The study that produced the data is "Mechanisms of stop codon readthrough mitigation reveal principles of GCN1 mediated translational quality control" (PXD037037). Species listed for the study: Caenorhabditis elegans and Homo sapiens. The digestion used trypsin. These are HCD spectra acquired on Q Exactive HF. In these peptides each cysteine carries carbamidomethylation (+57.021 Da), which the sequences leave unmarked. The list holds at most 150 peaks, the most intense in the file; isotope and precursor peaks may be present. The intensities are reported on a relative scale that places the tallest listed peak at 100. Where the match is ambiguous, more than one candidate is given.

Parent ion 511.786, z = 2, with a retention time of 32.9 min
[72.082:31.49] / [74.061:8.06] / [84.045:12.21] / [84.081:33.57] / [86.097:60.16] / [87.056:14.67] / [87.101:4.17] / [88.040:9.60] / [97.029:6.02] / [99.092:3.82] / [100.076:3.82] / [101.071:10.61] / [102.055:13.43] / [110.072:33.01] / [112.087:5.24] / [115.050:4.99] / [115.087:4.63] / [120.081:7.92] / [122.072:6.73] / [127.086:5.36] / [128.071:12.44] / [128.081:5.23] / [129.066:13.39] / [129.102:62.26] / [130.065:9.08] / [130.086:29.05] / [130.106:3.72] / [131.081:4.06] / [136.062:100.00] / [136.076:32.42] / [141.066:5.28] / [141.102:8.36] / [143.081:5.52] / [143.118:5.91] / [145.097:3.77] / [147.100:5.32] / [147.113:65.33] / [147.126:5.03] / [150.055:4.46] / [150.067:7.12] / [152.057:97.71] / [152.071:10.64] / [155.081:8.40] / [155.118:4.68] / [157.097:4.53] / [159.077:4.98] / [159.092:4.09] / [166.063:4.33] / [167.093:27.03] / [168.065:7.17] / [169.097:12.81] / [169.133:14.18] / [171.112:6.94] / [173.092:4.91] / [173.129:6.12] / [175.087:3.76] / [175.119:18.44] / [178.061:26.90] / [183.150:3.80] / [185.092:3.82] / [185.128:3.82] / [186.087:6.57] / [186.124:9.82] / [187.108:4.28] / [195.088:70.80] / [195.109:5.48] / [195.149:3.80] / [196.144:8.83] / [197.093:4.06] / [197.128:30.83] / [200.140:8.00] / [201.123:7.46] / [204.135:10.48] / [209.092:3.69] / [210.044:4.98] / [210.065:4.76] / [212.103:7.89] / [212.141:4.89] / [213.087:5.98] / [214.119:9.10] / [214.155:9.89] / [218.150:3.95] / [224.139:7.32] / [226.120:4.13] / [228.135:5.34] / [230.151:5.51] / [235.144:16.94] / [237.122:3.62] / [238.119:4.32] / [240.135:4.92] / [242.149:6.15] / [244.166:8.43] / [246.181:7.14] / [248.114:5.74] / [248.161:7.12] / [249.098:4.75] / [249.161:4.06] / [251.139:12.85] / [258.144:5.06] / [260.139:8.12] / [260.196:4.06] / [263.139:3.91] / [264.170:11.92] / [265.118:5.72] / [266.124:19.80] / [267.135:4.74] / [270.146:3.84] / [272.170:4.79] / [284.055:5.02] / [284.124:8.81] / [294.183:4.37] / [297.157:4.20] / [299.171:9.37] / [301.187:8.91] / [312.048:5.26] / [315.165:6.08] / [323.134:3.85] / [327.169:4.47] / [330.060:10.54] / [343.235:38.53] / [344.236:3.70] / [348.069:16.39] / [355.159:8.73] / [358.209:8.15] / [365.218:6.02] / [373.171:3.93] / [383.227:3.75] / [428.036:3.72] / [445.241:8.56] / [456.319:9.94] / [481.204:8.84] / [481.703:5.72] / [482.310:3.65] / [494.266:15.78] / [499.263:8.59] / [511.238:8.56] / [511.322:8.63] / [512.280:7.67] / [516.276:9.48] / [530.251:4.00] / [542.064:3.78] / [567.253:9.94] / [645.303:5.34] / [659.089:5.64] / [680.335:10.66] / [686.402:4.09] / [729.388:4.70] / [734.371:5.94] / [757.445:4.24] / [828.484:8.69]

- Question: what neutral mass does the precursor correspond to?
  It is 1021.557 Da, since (m/z − 1.00728) × 2 gives that value.

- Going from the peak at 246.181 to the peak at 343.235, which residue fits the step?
  A difference of 97.054 is observed; it matches proline (P), residue mass 97.053.

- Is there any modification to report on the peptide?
  Yes. On the peptide: deamidation on Q6.

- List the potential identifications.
  GHAATQ[Deamidated]LPVK [95%]

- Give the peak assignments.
  72.082: Imm-V | 74.061: Imm-T | 84.081: Imm-K-NH3 | 86.097: Imm-L/I | 87.101: Imm-L/I isotope | 110.072: Imm-H | 129.102: y_1-H2O+ | 130.086: y_1-NH3+ | 130.106: y_1-H2O+ isotope | 147.113: y_1+ | 167.093: a_2+ | 195.088: b_2+ | 246.181: y_2+ | 248.114: b_3-H2O+ | 266.124: b_3+ | 343.235: y_3+ | 344.236: y_3+ isotope | 373.171: int AATQ[Deamidated] | 456.319: y_4+ | 567.253: b_6+ | 680.335: b_7+ | 686.402: y_6+ | 757.445: y_7+ | 828.484: y_8+

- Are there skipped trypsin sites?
  There are none.